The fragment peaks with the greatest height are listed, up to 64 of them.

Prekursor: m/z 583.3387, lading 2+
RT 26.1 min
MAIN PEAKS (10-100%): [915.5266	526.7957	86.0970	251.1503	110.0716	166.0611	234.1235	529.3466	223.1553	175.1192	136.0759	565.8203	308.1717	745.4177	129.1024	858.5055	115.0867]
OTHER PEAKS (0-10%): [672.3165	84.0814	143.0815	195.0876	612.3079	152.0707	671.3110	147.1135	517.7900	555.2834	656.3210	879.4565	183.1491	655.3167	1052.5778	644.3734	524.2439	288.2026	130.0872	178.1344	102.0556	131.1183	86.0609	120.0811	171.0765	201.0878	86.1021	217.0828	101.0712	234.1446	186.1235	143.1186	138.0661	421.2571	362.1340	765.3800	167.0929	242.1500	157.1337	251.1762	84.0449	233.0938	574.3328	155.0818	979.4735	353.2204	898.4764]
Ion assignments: imm. Q-NH3 = 84.0449; imm. L/I = 86.0970; imm. Q = 101.0712; imm. H = 110.0716; int(HG-CO) = 167.0929; y1 = 175.1192; int(HG) = 195.0876; int(TD) = 217.0828; a2 = 223.1553; int(QI) = 242.1500; b2 = 251.1503; y2 = 288.2026; b3 = 308.1717; b4 = 421.2571; y9-H2O^2 = 517.7900; y9^2 = 526.7957; y4 = 529.3466; precursor-H2O^2 = 574.3328; y5 = 644.3734; y6 = 745.4177; y7 = 858.5055; y8 = 915.5266; y9 = 1052.5778
Best candidate: IHGLTDQIIR - 0.99
Chemical formula: C51H88N16O15; Theoretical neutral mass: 1164.6615 Da; Intensity explained: 63%; Taxon: Anaerostipes caccae

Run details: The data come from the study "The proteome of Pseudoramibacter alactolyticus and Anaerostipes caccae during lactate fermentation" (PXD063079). The study's record names Anaerostipes caccae and Pseudoramibacter alactolyticus. Experimental condition: material: cells; time: mid-exponential phase. Protein digestion was performed with trypsin. The mass spectrometer used was Q Exactive, with HCD as the fragmentation method.